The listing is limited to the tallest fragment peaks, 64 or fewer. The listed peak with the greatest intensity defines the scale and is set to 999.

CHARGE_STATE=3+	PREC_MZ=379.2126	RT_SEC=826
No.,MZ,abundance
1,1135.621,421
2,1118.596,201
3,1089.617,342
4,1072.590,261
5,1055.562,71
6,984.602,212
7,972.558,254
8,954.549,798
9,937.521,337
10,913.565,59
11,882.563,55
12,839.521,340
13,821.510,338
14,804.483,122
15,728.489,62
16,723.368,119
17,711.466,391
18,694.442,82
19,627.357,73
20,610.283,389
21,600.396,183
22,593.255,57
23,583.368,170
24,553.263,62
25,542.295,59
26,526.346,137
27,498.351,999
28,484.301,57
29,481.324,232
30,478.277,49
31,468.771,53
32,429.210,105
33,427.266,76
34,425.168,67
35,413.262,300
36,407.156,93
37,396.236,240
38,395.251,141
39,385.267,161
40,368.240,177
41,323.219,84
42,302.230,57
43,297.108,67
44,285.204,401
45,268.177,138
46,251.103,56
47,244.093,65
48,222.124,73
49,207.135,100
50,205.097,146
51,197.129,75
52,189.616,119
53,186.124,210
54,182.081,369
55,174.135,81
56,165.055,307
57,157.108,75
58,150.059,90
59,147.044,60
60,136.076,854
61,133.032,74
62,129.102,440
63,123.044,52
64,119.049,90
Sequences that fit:
- RKQIGKQDY (99%)
Calculated mass: 1134.6146 Da
Share of listed intensity explained: 65%
Protein: Triple QxxK/R motif-containing protein (TRIQK, Q629K1)
Residues: 17-25
Protein's organism: Homo sapiens
Observed mass: 1134.616 Da
Order not shown by the fragments: R1-K2
Interpreted peaks: 136.076 (imm. Y) | 182.081 (y1) | 186.124 (GK internal) | 207.135 (b3++) | 244.093 (QD internal) | 268.177 (b2-NH3) | 285.204 (b2) | 297.108 (y2) | 385.267 (a3) | 395.251 (b3-H2O) | 396.236 (b3-NH3) | 407.156 (y3-H2O) | 413.262 (b3) | 425.168 (y3) | 427.266 (KQIG internal) | 429.210 (GKQD internal) | 468.771 (b8-H2O++) | 498.351 (a4) | 526.346 (b4) | 553.263 (y4) | 583.368 (b5) | 593.255 (y5-NH3) | 610.283 (y5) | 694.442 (b6-NH3) | 711.466 (b6) | 723.368 (y6) | 821.510 (b7-H2O) | 839.521 (b7) | 937.521 (b8-NH3) | 954.549 (b8) | 1135.621 (p)

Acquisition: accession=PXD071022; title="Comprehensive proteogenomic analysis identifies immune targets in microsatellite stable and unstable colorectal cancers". The sample was taken from Homo sapiens. Sample conditions: material: primary tumor tissue (colon); clinical group: colorectal adenocarcinoma; extract: HLA class I peptides (W6/32 immunoprecipitation). Prep note: protease digestion skipped. Mass spectrometer: Orbitrap Ascend.